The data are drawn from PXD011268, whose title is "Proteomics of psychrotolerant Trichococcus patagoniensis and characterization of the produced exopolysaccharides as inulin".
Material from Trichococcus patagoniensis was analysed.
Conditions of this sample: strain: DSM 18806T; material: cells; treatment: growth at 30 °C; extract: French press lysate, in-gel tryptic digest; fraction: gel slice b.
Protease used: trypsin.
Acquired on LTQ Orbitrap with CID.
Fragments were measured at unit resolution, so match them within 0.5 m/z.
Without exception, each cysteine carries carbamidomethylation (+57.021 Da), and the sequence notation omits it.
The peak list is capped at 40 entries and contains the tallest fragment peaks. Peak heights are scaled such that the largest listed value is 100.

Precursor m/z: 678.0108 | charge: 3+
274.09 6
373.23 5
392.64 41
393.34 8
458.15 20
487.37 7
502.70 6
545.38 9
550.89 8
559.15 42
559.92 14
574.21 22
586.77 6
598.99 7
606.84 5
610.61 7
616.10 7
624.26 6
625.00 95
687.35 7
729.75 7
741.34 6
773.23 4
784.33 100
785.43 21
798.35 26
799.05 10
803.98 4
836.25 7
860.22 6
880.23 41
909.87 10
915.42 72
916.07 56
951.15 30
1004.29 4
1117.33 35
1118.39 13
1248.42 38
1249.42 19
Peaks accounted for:
| m/z | ion |
|---|---|
| 274.09 | b3 |
| 373.23 | y3 |
| 392.64 | y7^2 |
| 458.15 | y8^2 or b8-H2O^2 |
| 487.37 | y4 |
| 502.70 | b9^2 |
| 559.15 | b10^2 |
| 574.21 | y5 |
| 598.99 | y11^2 |
| 610.61 | y16^3 |
| 625.00 | b11^2 |
| 687.35 | y6 |
| 729.75 | b13^2 |
| 741.34 | y13^2 |
| 773.23 | b14^2 |
| 784.33 | y7 |
| 785.43 | y7 isotope |
| 798.35 | y14^2 |
| 836.25 | b7 |
| 880.23 | y15^2 |
| 915.42 | y8 |
| 951.15 | y17^2 |
| 1004.29 | b9 |
| 1117.33 | b10 |
| 1118.39 | b10 isotope |
| 1248.42 | b11 |
| 1249.42 | b11 isotope |
Sequence: MAAYNERPAIMPISNPTR
Estimated probability: 0.99
Chemical formula: C87H142N26O26S2
Calculated mass: 2031.0030 Da
Backbone bonds with an ion: 13 of 17
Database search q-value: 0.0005
Protein match: Malate dehydrogenase (Oxaloacetate-decarboxylating) (C8U37_1296, A0A2T5I980)
Position in protein: 392-409
Protein's organism: Trichococcus patagoniensis